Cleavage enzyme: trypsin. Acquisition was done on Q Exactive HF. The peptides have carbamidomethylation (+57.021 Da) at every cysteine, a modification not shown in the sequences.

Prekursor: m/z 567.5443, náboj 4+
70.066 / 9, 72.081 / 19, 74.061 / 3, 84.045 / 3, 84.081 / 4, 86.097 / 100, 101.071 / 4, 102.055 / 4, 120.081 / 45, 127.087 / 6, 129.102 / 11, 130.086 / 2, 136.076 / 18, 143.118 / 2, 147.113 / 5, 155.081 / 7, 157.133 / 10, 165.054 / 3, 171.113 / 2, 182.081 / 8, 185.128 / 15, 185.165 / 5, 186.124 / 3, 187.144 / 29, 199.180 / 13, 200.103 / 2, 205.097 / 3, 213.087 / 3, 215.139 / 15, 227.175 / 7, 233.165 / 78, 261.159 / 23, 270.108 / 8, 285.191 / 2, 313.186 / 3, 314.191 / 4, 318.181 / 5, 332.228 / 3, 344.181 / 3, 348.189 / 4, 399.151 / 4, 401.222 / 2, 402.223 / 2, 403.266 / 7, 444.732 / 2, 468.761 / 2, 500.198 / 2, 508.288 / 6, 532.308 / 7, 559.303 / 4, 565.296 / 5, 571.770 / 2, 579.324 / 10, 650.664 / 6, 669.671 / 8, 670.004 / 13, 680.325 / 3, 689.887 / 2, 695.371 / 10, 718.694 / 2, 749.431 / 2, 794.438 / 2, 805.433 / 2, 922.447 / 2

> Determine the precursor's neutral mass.
2266.148 Da, calculated as (m/z − 1.00728) × 4.

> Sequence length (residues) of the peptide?
The peptide has 21 residues.

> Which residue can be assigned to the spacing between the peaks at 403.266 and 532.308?
Difference 129.042, in line with glutamate (E) (residue mass 129.043).

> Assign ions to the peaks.
70.066 is imm. P | 72.081 is imm. V | 74.061 is y1++ | 84.045 is imm. E-H2O | 84.081 is imm. K-NH3 | 86.097 is imm. L/I | 102.055 is imm. E | 120.081 is imm. F | 127.087 is int(GP-CO) | 129.102 is y1-H2O | 130.086 is y1-NH3 | 136.076 is imm. Y | 143.118 is int(AV-CO) | 147.113 is y1 | 155.081 is int(GP) | 157.133 is int(LA-CO) | 171.113 is int(AV) | 185.128 is int(LA) | 186.124 is int(GK) | 205.097 is int(FG) | 213.087 is int(PD) | 233.165 is a2 | 261.159 is b2 | 270.108 is int(GPD) | 318.181 is b3 | 332.228 is y3 | 348.189 is y6++ | 399.151 is int(GPDE) | 403.266 is y4 | 468.761 is y9++ | 532.308 is y5 | 650.664 is y18+++ | 669.671 is y19+++ | 670.004 is y19+++ 13C | 689.887 is y13++ | 695.371 is y6 | 718.694 is y20+++ | 794.438 is y7

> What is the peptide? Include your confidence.
LFGPDETESNKLAAVYEAGKK [firm]

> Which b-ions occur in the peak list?
b2 and b3.

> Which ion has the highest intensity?
The ion imm. L/I accounts for m/z 86.097: the immonium ion of leucine or isoleucine.